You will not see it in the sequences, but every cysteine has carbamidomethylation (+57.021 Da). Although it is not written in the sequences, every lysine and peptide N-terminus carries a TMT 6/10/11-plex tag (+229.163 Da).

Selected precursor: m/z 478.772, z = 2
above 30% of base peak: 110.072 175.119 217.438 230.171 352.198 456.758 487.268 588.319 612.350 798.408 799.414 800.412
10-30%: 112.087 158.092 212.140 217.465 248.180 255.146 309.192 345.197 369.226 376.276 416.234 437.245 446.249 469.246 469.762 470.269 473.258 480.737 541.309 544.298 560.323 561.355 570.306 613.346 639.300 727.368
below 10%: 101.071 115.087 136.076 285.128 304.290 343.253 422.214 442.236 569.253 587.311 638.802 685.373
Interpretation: DAATPPR
Conf.: secure, 99%
Modifications: only the fixed ones
Molecular formula: C38[13C]4H70N11[15N]O13
Share of listed intensity explained: 48%
Bond coverage: 6 of 6
Protein match: ubiquitinyl hydrolase 1 (Usp35, F1M8S4)
Residues: 733-739
Measured neutral mass: 955.529 Da
Order taken from the database: none
Annotated peaks: [(175.119, "y(1)"), (369.226, "y(3)"), (470.269, "y(4)"), (541.309, "y(5)"), (612.350, "y(6)"), (345.197, "b(1)"), (416.234, "b(2)"), (487.268, "b(3)"), (588.319, "b(4)"), (685.373, "b(5)"), (158.092, "y(1)-NH3"), (255.146, "y(2)-NH3"), (352.198, "y(3)-NH3"), (570.306, "b(4)-H2O"), (560.323, "a(4)"), (469.762, "precursor-H2O²⁺"), (112.087, "imm R-NH3"), (230.171, "whole tag")]

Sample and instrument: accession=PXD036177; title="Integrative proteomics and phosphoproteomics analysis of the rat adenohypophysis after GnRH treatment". Organism: Rattus norvegicus. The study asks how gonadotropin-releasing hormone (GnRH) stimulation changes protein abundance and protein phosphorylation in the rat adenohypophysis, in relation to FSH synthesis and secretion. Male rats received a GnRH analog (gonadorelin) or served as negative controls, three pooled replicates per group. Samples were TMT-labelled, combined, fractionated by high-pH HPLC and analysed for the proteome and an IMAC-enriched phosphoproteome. Conditions of this sample: material: adenohypophysis; multiplexed conditions: negative control and GnRH (gonadorelin) treated. The proteins underwent trypsin digestion. Instrument: Q Exactive HF (fragmentation by HCD).